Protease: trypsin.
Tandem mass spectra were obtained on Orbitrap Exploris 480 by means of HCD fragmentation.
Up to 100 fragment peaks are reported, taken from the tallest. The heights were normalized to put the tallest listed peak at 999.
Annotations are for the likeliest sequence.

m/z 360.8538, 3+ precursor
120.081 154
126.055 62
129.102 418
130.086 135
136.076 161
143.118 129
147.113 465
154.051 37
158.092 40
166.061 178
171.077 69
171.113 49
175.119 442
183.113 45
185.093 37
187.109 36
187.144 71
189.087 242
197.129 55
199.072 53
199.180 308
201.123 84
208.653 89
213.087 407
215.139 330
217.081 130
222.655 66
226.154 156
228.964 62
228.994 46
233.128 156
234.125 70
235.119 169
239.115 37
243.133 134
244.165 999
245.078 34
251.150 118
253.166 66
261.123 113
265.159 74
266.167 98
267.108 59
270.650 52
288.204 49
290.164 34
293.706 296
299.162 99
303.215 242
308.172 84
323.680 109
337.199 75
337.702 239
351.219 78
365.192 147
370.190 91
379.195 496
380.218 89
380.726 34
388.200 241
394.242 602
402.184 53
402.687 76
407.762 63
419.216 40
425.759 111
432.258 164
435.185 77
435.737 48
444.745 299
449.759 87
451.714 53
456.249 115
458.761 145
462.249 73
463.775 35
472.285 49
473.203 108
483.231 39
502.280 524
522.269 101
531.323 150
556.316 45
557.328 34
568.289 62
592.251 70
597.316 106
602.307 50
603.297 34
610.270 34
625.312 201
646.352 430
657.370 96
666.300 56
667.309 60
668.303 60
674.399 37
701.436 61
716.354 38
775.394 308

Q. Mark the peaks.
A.
147.11,y1
244.17,y2
456.25,y4
716.35,y6
365.19,b4
462.25,b5
625.31,b6
129.10,y1-H2O
130.09,y1-NH3
226.15,y2-H2O
337.20,a4
597.32,a6
136.08,imm(Y)

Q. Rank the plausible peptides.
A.
  GGIHPYPDPK (0.95)

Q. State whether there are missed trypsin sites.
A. No missed sites.